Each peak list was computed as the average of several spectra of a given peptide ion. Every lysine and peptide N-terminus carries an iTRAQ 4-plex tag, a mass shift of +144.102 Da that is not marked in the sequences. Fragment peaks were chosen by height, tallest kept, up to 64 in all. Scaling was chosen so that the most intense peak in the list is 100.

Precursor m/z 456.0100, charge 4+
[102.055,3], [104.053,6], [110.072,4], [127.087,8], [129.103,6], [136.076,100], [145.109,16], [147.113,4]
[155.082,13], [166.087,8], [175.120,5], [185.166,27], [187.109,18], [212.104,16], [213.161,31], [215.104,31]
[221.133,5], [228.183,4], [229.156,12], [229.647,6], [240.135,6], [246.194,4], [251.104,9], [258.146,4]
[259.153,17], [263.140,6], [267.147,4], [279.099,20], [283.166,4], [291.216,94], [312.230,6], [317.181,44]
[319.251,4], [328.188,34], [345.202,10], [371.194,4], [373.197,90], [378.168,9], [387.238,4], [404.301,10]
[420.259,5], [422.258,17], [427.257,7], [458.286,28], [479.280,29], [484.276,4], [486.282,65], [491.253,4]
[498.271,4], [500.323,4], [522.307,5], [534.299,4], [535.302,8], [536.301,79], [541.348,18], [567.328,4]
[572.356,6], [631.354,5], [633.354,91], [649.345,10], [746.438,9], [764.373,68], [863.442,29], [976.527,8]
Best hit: NNIYDVLVIPGGMK
Chance of being right: 99%
Order not shown by the fragments: none
Ion assignments: [(104.053, "imm(M)"), (127.087, "PG-28 internal"), (136.076, "imm(Y)"), (145.109, "tag ion"), (155.082, "PG internal"), (185.166, "VL-28 internal"), (187.109, "DV-28 internal"), (212.104, "PGG internal"), (213.161, "VL internal"), (215.104, "DV internal"), (251.104, "YD-28 internal"), (259.153, "b1"), (279.099, "YD internal"), (291.216, "y1"), (312.230, "VLV internal"), (317.181, "y5^2+"), (328.188, "DVL internal"), (345.202, "a2"), (373.197, "b2"), (378.168, "YDV internal"), (422.258, "y2"), (427.257, "DVLV internal"), (458.286, "a3"), (479.280, "y3"), (486.282, "b3"), (491.253, "IYDV internal"), (536.301, "y4"), (633.354, "y5"), (649.345, "b4"), (746.438, "y6"), (764.373, "b5"), (863.442, "b6"), (976.527, "b7")]

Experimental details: Derived from Plasmodium falciparum. Peptide fragmentation: HCD.